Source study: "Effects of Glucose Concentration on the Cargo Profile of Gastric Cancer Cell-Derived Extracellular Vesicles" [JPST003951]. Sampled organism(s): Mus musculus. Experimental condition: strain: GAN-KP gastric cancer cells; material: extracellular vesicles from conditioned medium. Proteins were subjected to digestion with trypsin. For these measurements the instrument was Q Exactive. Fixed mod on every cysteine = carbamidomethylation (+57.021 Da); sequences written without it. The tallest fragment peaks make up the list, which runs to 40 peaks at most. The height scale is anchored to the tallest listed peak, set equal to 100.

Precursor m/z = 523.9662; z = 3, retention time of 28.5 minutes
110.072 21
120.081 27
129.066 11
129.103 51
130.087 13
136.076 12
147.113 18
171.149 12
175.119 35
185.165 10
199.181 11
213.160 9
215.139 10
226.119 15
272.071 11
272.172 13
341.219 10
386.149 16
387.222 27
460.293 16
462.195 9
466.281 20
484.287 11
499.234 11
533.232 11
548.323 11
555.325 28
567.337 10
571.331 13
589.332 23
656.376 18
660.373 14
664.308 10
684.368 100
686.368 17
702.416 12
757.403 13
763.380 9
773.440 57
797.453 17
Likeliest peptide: DRVLAELPQCLKK
Confidence: 99%
Formula: C68H120N20O20S | Explained intensity: 52% | Precursor neutral mass: 1568.877 Da | Order not fixed by the main ion series: D1-L4, P8-Q9, C10-K12
Explained peaks: y1-H2O = 129.103, y1-NH3 = 130.087, y1 = 147.113, int(PQC) = 386.149, y6²⁺ = 387.222, b4-H2O = 466.281, b4 = 484.287, int(LPQC) = 499.234, y4 = 548.323, b5 = 555.325, a6 = 656.376, b6 = 684.368, y6 = 773.440, b7 = 797.453